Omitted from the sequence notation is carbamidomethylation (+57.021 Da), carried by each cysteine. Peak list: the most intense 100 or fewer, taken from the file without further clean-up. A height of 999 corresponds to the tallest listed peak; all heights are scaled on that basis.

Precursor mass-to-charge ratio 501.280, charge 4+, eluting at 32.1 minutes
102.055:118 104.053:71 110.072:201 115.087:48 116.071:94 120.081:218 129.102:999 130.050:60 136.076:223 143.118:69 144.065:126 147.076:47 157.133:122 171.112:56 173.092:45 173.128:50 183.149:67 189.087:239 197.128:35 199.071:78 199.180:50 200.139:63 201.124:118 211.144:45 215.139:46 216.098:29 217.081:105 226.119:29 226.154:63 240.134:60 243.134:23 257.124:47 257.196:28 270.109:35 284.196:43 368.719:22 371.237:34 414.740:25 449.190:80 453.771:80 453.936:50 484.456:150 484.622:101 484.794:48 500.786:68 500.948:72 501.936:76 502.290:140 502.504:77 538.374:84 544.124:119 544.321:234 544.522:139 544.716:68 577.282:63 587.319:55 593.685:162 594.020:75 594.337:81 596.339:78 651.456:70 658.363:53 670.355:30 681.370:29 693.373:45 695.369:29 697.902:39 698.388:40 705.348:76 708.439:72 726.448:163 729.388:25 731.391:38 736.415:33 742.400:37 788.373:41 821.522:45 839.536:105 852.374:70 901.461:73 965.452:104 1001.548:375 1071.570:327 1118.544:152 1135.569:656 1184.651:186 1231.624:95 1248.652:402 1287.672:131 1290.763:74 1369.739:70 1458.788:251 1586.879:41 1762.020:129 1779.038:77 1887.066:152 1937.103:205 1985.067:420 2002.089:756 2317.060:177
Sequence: DTAKKPIIGILM(ox)QKCRN - near certain
Mods: oxidation on M12 | Calculated mass: 2001.0863 Da | Share of listed intensity explained: 39% | Cleavages seen: 12 of 16 | Protein's organism: Homo sapiens | Observed mass: 2001.091 Da | Stretches of unproven order: A3-K4, G9-I10, C15-N17
Assigned peaks:
- precursor, 2002.089
- y9, 1135.569
- y10, 1248.652
- precursor²⁺, 1001.548
- y9-CH4SO, 1071.570
- y12, 1458.788
- a2, 189.087
- y10-CH4SO, 1184.651
- y16, 1887.066
- y9-NH3, 1118.544
- b2, 217.081
- y7, 965.452
- y10-NH3, 1231.624
- y3, 449.190
- b9-H2O²⁺, 453.771
- b2-H2O, 199.071
- y5, 705.348
- y7-CH4SO, 901.461
- imm. M, 104.053
- y6, 852.374
- y4, 577.282
- int(IIG), 284.196
- y13, 1586.879
- b3-H2O, 270.109
- y11²⁺, 681.370
- b7-H2O²⁺, 368.719

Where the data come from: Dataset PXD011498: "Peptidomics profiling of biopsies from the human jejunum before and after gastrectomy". The origin of the sample is Homo sapiens. Biopsies were homogenised in 6 M guanidine HCl, proteins were precipitated with 80% acetonitrile, and peptides were cleaned by HLB micro-elution SPE, then reduced and alkylated. Nano/normal-flow LC-MS/MS ran on a Q Exactive Plus with data-dependent acquisition; peptides were identified in Peaks. The sample: material: jejunum biopsy tissue; extract: peptides, guanidine HCl homogenate, acetonitrile precipitation, HLB solid phase extraction, reduced and alkylated. These are peptides measured without any protease digest.